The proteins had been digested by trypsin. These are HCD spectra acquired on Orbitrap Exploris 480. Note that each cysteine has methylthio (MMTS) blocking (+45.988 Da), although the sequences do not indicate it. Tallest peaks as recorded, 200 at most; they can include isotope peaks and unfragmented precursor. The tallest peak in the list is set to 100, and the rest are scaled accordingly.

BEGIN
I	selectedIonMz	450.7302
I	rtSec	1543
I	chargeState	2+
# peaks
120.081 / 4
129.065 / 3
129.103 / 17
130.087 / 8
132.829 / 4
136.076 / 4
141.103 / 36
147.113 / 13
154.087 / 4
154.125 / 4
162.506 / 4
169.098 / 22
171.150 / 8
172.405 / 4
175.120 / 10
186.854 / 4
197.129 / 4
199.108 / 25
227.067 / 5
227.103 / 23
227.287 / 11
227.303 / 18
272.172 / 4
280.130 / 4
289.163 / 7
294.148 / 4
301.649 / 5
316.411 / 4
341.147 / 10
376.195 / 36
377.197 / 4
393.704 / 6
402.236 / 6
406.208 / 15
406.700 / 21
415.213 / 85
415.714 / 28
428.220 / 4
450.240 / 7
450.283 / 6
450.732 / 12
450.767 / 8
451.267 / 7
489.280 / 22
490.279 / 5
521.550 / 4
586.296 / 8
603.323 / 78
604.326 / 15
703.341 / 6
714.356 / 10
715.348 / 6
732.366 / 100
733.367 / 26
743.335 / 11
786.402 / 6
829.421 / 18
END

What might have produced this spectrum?
APENLSNR - 99%

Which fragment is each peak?
175.120 [y1] | 289.163 [y2] | 376.195 [y3] | 489.280 [y4] | 603.323 [y5] | 732.366 [y6] | 829.421 [y7] | 415.213 [y7^2] | 169.098 [b2] | 586.296 [y5-NH3] | 714.356 [y6-H2O] | 406.208 [y7-H2O^2] | 406.700 [y7-NH3^2] | 280.130 [b3-H2O] | 141.103 [a2] | 450.732 [p^2] | 199.108 [internal-PE-CO] | 227.103 [internal-PE] | 341.147 [internal-PEN] | 377.197 [y3 isotope] | 415.714 [y7^2 isotope] | 490.279 [y4 isotope] | 604.326 [y5 isotope] | 733.367 [y6 isotope]

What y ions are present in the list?
y1, y2, y3, y4, y5, y6 and y7.

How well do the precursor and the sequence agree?
Since the calculated m/z is 450.7303, the error works out to -0.3 ppm.

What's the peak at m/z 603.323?
For m/z 603.323, the assignment is y5: the last 5 residues (NLSNR), charge 1+.

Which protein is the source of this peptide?
Signal recognition particle subunit SRP68 (At5g61970, A0A654GEA1), residues 510 to 517 (shared; other genes: 1).